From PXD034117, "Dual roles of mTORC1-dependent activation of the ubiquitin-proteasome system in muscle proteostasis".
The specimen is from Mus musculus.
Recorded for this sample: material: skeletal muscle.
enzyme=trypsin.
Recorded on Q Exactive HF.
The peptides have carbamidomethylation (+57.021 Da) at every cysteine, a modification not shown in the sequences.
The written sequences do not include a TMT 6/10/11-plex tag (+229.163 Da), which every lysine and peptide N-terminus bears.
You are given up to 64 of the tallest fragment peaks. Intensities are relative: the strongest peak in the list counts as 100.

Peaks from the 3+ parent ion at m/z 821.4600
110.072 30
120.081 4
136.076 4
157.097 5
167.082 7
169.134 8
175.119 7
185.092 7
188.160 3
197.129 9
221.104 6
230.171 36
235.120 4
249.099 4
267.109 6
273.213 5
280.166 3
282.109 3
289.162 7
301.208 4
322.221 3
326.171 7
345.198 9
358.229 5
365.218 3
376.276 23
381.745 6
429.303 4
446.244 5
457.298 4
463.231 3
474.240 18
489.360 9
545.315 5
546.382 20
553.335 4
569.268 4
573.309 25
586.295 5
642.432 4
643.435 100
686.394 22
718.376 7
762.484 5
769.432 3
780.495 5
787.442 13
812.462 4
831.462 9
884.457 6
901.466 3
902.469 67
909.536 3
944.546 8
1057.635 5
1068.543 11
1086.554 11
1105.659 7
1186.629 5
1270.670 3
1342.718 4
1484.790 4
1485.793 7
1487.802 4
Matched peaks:
y1 +K 376.276
y2 +L 489.360
y3 +G 546.382
y4 +P 643.435
y4^2+ 322.221
y5 +H 780.495
y6 +E 909.536
y8 +PV 1105.659
y8^2+ 553.335
b1 +D 345.198
b2 +E 474.240
b3 +V 573.309
b4 +L 686.394
b5 +T 787.442
b6 +D 902.469
b8 +PS 1086.554
b10 +LA 1270.670
b5-18 769.432
b6-18 884.457
b8-18 1068.543
b15-18^2+ 901.466
a2 446.244
a3 545.315
PS-28 internal 157.097
PS-18 internal 167.082
PV-28 internal 169.134
PS internal 185.092
PV internal 197.129
HP internal 235.120
EH-18 internal 249.099
EH internal 267.109
PVE internal 326.171
PVEH internal 463.231
imm(H) 110.072
cleaved tag 230.171
Best hit: DEVLTDPSLASPVEHPGLK
Estimated confidence: almost certain, 99%
Mods: only the fixed ones | Formula: C104[13C]8H182N24[15N]2O35 | Matched intensity: 78% | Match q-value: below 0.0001 | Protein match: Cardiomyopathy-associated protein 5 (Cmya5, Q70KF4) | Position in protein: 1544-1562 | Taxon: Mus musculus | Observed mass: 2461.358 Da | Residues the ladder does not order: P7-S8, L9-A10, P12-V13